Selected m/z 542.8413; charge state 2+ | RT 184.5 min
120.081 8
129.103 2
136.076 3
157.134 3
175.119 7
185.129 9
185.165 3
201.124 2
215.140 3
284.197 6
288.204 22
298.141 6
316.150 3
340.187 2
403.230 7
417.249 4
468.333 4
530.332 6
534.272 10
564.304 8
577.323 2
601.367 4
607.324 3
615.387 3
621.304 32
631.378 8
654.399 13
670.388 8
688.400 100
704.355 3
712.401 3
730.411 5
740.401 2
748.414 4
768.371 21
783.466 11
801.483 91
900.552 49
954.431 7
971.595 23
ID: LAVLGTLLER
How sure: high, 98%
Modifications: none
Formula: C49H89N13O14
Mass error: +2.6 ppm
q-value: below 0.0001
Protein's organism: Toxoplasma gondii
Neutral mass: 1083.668 Da
Residues the ladder does not order: L8-E9
Marked peaks: {"157.13": "a2", "175.12": "y1", "185.13": "b2", "215.14": "internal TL", "284.20": "b3", "417.25": "y3", "530.33": "y4", "631.38": "y5", "670.39": "y6-H2O", "688.40": "y6", "801.48": "y7", "900.55": "y8", "971.60": "y9"}
Another precursor seems to contribute: DSLLQDGEFSMDLR/3 at m/z 542.59, with y2 288.20, b3 316.15, y3 403.23, y4 534.27, y5 621.30, y6 768.37, y8 954.43

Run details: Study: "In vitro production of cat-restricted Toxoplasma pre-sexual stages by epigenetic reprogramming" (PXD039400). Species in the dataset: Homo sapiens and Toxoplasma gondii RH. Experimental condition: strain: RH AP2XII-1 mAID / AP2XI-2 mAID; material: infected human foreskin fibroblast cells; genotype: AP2XII-1 and AP2XI-2 conditional double knockdown (auxin-inducible degron); treatment: indole-3-acetic acid (AP2 depletion); time: 48 h; medium: DMEM with 10% fetal bovine serum. Enzyme: trypsin. Spectra from Q Exactive HF.